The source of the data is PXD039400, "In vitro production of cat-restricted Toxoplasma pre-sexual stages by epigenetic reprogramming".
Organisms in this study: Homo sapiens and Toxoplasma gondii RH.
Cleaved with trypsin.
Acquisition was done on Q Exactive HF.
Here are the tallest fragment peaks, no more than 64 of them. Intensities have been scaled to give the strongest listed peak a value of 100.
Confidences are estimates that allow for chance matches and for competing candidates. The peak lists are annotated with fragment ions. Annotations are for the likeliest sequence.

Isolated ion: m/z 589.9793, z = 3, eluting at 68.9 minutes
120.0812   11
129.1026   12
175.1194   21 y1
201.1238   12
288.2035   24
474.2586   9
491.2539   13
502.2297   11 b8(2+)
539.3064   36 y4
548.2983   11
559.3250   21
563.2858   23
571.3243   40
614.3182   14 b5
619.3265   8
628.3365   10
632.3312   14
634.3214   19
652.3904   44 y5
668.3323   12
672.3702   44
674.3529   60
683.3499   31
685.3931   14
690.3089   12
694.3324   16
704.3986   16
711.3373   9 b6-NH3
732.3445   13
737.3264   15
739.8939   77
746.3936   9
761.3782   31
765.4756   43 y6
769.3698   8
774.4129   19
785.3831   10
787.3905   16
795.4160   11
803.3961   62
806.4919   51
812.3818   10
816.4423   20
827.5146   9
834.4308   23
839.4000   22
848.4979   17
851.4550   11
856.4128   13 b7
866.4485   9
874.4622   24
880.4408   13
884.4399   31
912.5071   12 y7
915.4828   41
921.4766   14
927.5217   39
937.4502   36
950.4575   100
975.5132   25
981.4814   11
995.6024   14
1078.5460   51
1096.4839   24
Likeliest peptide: KNELENQM[Oxidation]LLNLHR
Probability: 90%
Elemental formula: C74H126N24O24S; Monoisotopic mass: 1766.9098 Da; Precursor error: +3.6 ppm; Explained intensity: 14%; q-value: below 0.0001; Protein match: 26S proteasome non-ATPase subunit, putative (BN1205_017070, B9PHM3); Location: 214-227; Protein's organism: Toxoplasma gondii; Residues whose order the peaks leave open: K1-E5, N6-Q7, N11-H13